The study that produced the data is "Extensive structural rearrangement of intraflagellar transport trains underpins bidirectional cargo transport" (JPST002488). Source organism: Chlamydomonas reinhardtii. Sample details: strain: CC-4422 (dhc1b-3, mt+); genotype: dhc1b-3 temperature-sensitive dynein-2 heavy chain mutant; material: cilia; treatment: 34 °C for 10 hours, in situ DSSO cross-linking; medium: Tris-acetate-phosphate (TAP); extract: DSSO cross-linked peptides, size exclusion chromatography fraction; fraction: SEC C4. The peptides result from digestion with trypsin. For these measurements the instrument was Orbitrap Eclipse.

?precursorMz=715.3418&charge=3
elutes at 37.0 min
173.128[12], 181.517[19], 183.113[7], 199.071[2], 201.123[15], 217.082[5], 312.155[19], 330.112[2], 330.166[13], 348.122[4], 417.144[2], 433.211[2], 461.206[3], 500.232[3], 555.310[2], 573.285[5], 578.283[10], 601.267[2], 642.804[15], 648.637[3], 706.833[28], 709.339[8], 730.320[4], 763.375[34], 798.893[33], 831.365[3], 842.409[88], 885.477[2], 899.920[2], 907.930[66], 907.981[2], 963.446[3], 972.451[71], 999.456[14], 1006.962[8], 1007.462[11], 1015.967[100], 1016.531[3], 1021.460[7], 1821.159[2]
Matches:
- ISEMSALQERPATSYMSSR - firm, 99%
Modified residues: none | Chemical formula: C88H146N26O32S2 | Mass error: -0.1 ppm | From protein: EF-hand domain-containing protein (CHLRE_07g313850v5, A0A2K3DIJ7) | Location: 1253-1271 | Organism: Chlamydomonas reinhardtii | Observed mass: 2143.004 Da | Order not fixed by the main ion series: P11-A12, S14-R19
Peaks accounted for: 173.13 [a_2], 183.11 [b_2-H2O], 199.07 [internal SE-H2O], 201.12 [b_2], 217.08 [internal SE], 312.16 [b_3-H2O], 330.11 [internal SEM-H2O], 330.17 [b_3], 348.12 [internal SEM], 433.21 [a_4], 461.21 [b_4], 500.23 [y_9++], 573.29 [b_10++], 578.28 [y_10++], 601.27 [b_6-H2O], 642.80 [y_11++], 648.64 [y_17+++], 706.83 [y_12++], 709.34 [precursor-H2O+++], 730.32 [y_6], 763.38 [y_13++], 798.89 [y_14++], 831.37 [y_7], 842.41 [y_15++], 907.93 [y_16++], 963.45 [y_17-H2O++], 972.45 [y_17++], 999.46 [y_9], 1006.96 [y_18-H2O++], 1007.46 [y_18-NH3++], 1015.97 [y_18++]